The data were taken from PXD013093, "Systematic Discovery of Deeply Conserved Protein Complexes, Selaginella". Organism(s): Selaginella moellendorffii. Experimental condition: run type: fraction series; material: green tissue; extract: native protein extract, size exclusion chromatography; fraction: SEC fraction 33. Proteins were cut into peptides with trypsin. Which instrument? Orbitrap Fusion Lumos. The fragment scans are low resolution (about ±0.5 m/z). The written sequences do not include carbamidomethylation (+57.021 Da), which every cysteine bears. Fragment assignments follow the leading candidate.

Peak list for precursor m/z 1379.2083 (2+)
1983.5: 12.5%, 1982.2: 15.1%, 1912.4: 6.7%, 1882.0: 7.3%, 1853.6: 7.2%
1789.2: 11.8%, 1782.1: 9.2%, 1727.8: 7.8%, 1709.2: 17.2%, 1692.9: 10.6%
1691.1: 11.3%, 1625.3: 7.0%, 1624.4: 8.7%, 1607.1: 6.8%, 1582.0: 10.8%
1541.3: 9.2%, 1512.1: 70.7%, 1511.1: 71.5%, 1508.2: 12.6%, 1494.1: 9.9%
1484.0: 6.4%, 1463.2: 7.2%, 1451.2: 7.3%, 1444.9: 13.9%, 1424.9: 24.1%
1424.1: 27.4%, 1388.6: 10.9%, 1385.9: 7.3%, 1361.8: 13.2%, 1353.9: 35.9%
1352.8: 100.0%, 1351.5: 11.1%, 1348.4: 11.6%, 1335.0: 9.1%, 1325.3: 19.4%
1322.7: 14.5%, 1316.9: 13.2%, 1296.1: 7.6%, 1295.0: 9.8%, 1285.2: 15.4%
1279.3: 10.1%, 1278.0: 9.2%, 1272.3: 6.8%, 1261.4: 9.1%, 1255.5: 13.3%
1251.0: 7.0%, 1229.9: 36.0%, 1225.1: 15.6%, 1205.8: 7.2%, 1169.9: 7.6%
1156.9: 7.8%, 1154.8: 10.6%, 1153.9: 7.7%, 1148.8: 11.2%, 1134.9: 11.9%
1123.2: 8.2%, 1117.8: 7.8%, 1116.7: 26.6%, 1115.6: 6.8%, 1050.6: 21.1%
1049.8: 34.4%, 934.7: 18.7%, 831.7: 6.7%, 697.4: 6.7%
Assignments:
m/z 934.7: y8
m/z 1049.8: y9
m/z 1050.6: y9 iso1
m/z 1116.7: b11-H2O
m/z 1117.8: b11-H2O iso1
m/z 1134.9: b11
m/z 1148.8: y10
m/z 1229.9: b12-H2O
m/z 1278.0: y11-H2O
m/z 1316.9: b13-H2O
m/z 1352.8: y12
m/z 1353.9: y12 iso1
m/z 1424.1: y13
m/z 1424.9: y13 iso1
m/z 1444.9: b15-H2O
m/z 1463.2: b15
m/z 1511.1: y14
m/z 1512.1: y14 iso1
m/z 1607.1: y15-NH3
m/z 1691.1: b17-H2O
m/z 1709.2: b17
m/z 1782.1: y17
m/z 1982.2: y19
Rank 1: ASELIYVAEGTISAGFVDTNNVLFAR
Certainty: 90%
Modifications: none | Molecular formula: C124H193N31O40 | Calculated mass: 2756.4021 Da | Share of listed intensity explained: 60% | Backbone bonds with an ion: 10 of 25 | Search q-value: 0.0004 | Neutral mass: 2756.402 Da | Order taken from the database: A1-V7, A8-E9, G10-T11, T19-R26